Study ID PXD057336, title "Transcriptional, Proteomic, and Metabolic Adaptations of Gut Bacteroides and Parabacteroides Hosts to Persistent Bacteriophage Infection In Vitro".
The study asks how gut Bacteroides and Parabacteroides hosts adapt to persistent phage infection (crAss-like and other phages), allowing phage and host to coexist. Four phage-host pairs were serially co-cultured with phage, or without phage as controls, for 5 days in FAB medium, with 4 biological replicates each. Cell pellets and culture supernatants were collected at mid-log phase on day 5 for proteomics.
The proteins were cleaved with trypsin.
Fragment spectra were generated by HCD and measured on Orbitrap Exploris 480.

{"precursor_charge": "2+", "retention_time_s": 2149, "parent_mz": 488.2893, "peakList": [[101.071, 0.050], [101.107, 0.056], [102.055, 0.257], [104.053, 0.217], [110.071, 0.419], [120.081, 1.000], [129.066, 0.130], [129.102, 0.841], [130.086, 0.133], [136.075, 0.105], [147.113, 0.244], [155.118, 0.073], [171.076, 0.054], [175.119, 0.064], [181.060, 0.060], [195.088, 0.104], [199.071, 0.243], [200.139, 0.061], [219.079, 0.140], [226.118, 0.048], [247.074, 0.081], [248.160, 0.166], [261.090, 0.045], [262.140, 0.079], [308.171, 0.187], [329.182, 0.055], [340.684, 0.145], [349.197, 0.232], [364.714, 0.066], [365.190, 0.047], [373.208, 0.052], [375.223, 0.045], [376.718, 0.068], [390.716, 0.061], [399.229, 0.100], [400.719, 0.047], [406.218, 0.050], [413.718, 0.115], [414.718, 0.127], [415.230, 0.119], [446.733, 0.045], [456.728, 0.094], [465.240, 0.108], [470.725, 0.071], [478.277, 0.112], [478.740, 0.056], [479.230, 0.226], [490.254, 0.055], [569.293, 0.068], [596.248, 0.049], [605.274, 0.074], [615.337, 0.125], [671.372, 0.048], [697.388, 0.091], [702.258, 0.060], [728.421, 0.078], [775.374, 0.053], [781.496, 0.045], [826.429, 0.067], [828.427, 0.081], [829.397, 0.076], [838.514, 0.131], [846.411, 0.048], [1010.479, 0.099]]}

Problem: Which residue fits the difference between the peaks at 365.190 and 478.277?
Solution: A difference of 113.087 is observed; it matches leucine or isoleucine (L/I), residue mass 113.084.

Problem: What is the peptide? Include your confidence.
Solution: HGAVIHITK
Reliability: 98%

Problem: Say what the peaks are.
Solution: 147.113 [y1+], 248.160 [y2+], 781.496 [y7+], 838.514 [y8+], 195.088 [b2+], 365.190 [b4+], 478.277 [b5+], 615.337 [b6+], 308.171 [b6++], 728.421 [b7+], 364.714 [b7++], 129.102 [y1-H2O+], 130.086 [y1-NH3+], 101.107 [Imm-K], 110.071 [Imm-H]

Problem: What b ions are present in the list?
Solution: b2, b4, b5, b6 and b7.

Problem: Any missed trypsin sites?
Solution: Zero missed sites.